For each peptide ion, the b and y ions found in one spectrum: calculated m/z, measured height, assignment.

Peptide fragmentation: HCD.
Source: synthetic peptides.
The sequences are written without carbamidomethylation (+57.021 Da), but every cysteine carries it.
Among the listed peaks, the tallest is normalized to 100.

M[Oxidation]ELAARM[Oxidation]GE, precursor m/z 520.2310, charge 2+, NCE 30
205.0819=4% y(2)+;277.0853=59% b(2)+;352.1173=6% y(3)+;382.1920=4% y(7)++;390.1693=53% b(3)+;418.1937=4% b(7)++;446.7133=7% y(8)++;461.2065=9% b(4)+
508.2184=22% y(4)+;579.2555=42% y(5)+;650.2927=100% y(6)+;688.3447=8% b(6)+;763.3767=76% y(7)+;892.4193=12% y(8)+

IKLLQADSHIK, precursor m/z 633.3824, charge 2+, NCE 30
147.1128=16% y(1)+;242.1863=38% b(2)+;260.1969=11% y(2)+;355.2704=25% b(3)+;397.2558=4% y(3)+;456.2509=1% y(8)++;468.3544=7% b(4)+;484.2878=21% y(4)+
503.7876=17% b(9)++;512.7929=6% y(9)++;560.3297=5% b(10)++;576.8404=53% y(10)++;596.4130=4% b(5)+;599.3148=8% y(5)+;667.4501=1% b(6)+;670.3519=28% y(6)+
782.4771=7% b(7)+;798.4105=36% y(7)+;869.5091=2% b(8)+;911.4945=62% y(8)+;1006.5680=19% b(9)+;1024.5786=100% y(9)+;1119.6521=6% b(10)+;1152.6736=2% y(10)+

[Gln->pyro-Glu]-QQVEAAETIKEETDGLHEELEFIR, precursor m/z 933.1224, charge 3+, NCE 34
175.1190=40% y(1)+;240.0979=84% b(2)+;288.2030=10% y(2)+;339.1663=100% b(3)+;339.2027=7% y(5)++;435.2714=27% y(3)+;468.2089=66% b(4)+;536.7747=67% y(8)++
539.2460=45% b(5)+;564.3140=19% y(4)+;610.2831=19% b(6)+;621.8275=22% y(10)++;677.3981=28% y(5)+;679.3409=6% y(11)++;729.8648=10% y(12)++;806.4407=44% y(6)+
858.9074=19% y(14)++;922.9549=42% y(15)++;935.4833=64% y(7)+;979.4969=15% y(16)++;1030.0208=18% y(17)++;1072.5422=55% y(8)+;1094.5420=19% y(18)++;1165.5791=15% y(20)++
1185.6262=8% y(9)+;1230.1005=5% y(21)++;1242.6477=43% y(10)+;1357.6747=15% y(11)+;1440.6853=6% b(13)+;1458.7223=17% y(12)+;1587.7649=16% y(13)+;1716.8075=14% y(14)+
1844.9025=7% y(15)+

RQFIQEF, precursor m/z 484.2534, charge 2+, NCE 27
166.0863=100% y(1)+;273.1634=4% b(4)++;285.1670=4% b(2)+;295.1288=8% y(2)+;337.1927=5% b(5)++;423.1874=3% y(3)+;432.2354=23% b(3)+;545.3195=62% b(4)+
673.3780=70% b(5)+;802.4206=59% b(6)+

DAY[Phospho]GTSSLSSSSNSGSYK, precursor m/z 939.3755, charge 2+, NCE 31
147.1128=4% y(1)+;310.1761=5% y(2)+;430.1010=27% b(3)+;454.2296=7% y(4)+;487.1225=8% b(4)+;541.2617=16% y(5)+;588.1701=9% b(5)+;655.3046=7% y(6)+
742.3366=16% y(7)+;829.3687=26% y(8)+;916.4007=45% y(9)+;1003.4327=100% y(10)+;1116.5167=40% y(11)+;1203.5488=35% y(12)+;1290.5808=32% y(13)+;1391.6285=16% y(14)+
1448.6499=22% y(15)+

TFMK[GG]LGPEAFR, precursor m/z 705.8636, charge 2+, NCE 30
175.1190=6% y(1)+;249.1234=27% b(2)+;322.1874=7% y(2)+;380.1638=4% b(3)+;393.2245=7% y(3)+;516.2853=12% y(8)++;581.8055=27% y(9)++;619.3198=21% y(5)+
622.3018=10% b(4)+;655.3397=6% y(10)++;676.3413=100% y(6)+;735.3858=13% b(5)+;789.4254=73% y(7)+;792.4073=3% b(6)+;1031.5632=25% y(8)+;1089.5398=1% b(9)+
1162.6038=21% y(9)+

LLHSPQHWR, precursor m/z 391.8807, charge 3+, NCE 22
175.1190=4% y(1)+;227.1754=14% b(2)+;249.6322=4% y(3)++;338.6925=4% b(6)++;361.1983=12% y(2)+;362.1879=8% y(5)++;364.2343=8% b(3)+;405.7039=36% y(6)++
474.2334=100% y(7)++;498.2572=16% y(3)+;500.2616=4% b(8)++;530.7754=26% y(8)++;676.3777=4% b(6)+;723.3685=20% y(5)+;810.4006=10% y(6)+

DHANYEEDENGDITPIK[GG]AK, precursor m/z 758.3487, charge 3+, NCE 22
147.1128=3% y(1)+;218.1499=9% y(2)+;253.0931=11% b(2)+;324.1302=5% b(3)+;335.7159=23% y(5)++;365.6432=1% b(6)++;386.2398=14% y(6)++;430.1645=1% b(7)++
438.1732=6% b(4)+;442.7818=5% y(7)++;460.2878=9% y(3)+;487.6779=2% b(8)++;500.2953=2% y(8)++;528.8060=4% y(9)++;552.1993=5% b(9)++;573.3719=2% y(4)+
585.8275=6% y(10)++;601.2365=9% b(5)+;609.2207=6% b(10)++;637.7314=11% b(11)++;650.3488=3% y(11)++;670.4246=100% y(5)+;695.2449=34% b(12)++;707.8622=3% y(12)++
730.2791=16% b(6)+;751.7869=10% b(13)++;771.4723=78% y(6)+;802.3108=32% b(14)++;836.9048=2% y(14)++;859.3217=14% b(7)+;884.5564=21% y(7)+;918.4365=2% y(15)++
974.3486=16% b(8)+;999.5833=11% y(8)+;1010.9766=7% y(17)++;1028.4481=2% b(17)++;1056.6047=13% y(9)+;1063.9667=2% b(18)++;1103.3912=18% b(9)+;1170.6477=6% y(10)+
1217.4342=6% b(10)+;1274.4556=4% b(11)+;1389.4825=28% b(12)+;1502.5667=7% b(13)+;1603.6143=4% b(14)+

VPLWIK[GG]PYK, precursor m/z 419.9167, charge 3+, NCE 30
147.1128=22% y(1)+;197.1284=13% b(2)+;204.1181=6% y(3)++;310.1761=24% y(2)+;310.2125=8% b(3)+;325.1870=2% y(4)++;381.7291=1% y(5)++;407.2289=100% y(3)+
474.7687=3% y(6)++;496.2918=18% b(4)+;579.8372=6% y(8)++;609.3759=9% b(5)+;649.3668=27% y(4)+;762.4509=13% y(5)+;948.5302=20% y(6)+;1061.6143=7% y(7)+

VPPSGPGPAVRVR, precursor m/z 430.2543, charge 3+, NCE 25
197.1284=8% b(2)+;454.7749=2% y(9)++;498.2909=5% y(10)++;546.8173=100% y(11)++;595.3436=6% y(12)++

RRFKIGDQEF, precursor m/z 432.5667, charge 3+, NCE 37
157.1084=1% b(2)++;166.0863=46% y(1)+;230.6426=1% b(3)++;294.6901=4% b(4)++;313.2095=2% b(2)+;351.2321=1% b(5)++;379.7428=10% b(6)++;437.2563=100% b(7)++
460.2779=7% b(3)+;501.2856=25% b(8)++;565.8069=8% b(9)++;873.5054=1% b(7)+